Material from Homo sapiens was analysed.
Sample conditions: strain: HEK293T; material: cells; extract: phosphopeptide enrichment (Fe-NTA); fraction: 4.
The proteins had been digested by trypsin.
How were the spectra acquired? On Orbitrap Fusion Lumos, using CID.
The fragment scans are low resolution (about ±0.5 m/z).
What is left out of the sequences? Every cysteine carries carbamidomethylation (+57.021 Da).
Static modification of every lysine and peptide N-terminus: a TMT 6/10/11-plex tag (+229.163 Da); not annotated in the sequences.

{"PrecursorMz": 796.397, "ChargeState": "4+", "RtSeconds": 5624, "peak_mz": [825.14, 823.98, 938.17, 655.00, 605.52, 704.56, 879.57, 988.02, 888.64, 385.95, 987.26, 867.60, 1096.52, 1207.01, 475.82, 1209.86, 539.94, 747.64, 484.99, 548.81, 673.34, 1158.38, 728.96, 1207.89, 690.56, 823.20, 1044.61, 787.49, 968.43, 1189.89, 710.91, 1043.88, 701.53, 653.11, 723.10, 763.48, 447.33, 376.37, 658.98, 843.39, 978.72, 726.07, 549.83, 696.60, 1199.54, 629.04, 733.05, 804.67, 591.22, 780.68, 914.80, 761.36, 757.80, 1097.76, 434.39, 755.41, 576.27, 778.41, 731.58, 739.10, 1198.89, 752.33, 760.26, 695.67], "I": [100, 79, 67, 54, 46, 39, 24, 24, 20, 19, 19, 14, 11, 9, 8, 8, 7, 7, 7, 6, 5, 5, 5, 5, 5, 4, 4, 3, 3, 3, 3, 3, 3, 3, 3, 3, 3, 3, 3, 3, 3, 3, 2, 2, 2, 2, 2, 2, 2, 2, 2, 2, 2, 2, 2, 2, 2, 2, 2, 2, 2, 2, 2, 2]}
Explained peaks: y12²⁺ 823.98 | y14²⁺ 938.17 | b9²⁺ 655.00 | b8²⁺ 605.52 | b10²⁺ 704.56 | y13-H2O²⁺ 879.57 | y13²⁺ 888.64 | b5 867.60 | b7 1096.52 | b8 1209.86
Candidate sequences:
#1 YMEDVTQIVVEPEPTAEEKPS(+79.97)PR: very strong, 98%
Modified residues: phosphorylation on S21
Formula: C131[13C]8H223N30[15N]2O48PS
Monoisotopic mass: 3181.5660 Da
Intensity explained: 52%
Backbone bonds with an ion: 6 of 22
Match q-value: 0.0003
Measured neutral mass: 3181.559 Da
Residues whose order the peaks leave open: Y1-V5, T6-Q7, P12-R23